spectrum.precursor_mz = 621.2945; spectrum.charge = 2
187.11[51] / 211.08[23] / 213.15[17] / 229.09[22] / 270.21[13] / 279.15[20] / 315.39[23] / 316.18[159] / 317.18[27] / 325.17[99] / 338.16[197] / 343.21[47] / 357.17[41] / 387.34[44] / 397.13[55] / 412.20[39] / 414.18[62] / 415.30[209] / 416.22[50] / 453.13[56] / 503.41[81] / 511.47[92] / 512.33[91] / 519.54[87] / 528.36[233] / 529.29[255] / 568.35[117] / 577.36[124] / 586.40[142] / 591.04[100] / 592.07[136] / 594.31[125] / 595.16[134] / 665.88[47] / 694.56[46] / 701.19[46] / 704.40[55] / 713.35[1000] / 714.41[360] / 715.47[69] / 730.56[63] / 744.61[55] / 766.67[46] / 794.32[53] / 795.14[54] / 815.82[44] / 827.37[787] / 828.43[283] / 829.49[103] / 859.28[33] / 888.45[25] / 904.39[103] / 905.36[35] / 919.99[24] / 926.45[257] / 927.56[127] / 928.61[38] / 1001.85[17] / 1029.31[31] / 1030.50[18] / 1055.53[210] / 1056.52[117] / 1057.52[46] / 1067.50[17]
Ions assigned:
y5: 713.35
y6: 827.37
y5 M+1: 714.41
y6 M+1: 828.43
y7: 926.45
b5: 529.29
y8^2: 528.36
y8: 1055.53
b4: 415.30
y2: 338.16
b3: 316.18
y7 M+1: 927.56
y8 M+1: 1056.52
b8: 904.39
y6^2: 414.18
y3: 453.13
b4-H2O: 397.13
b2: 187.11
b4 M+1: 416.22
a4: 387.34
y5^2: 357.17
b8 M+1: 905.36
b9: 1067.50
Putative peptide: SVEVNPYDYR
Reliability: 99%
Modified residues: none
Chemical formula: C55H80N14O19
Calculated mass: 1240.5724 Da
Intensity explained: 66%
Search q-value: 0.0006
Observed mass: 1240.574 Da

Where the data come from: The sample was obtained from Arabidopsis thaliana. The protein sample was treated with trypsin for digestion. Instrument used: LTQ Orbitrap Velos. The fragment scans are low resolution (about ±0.5 m/z).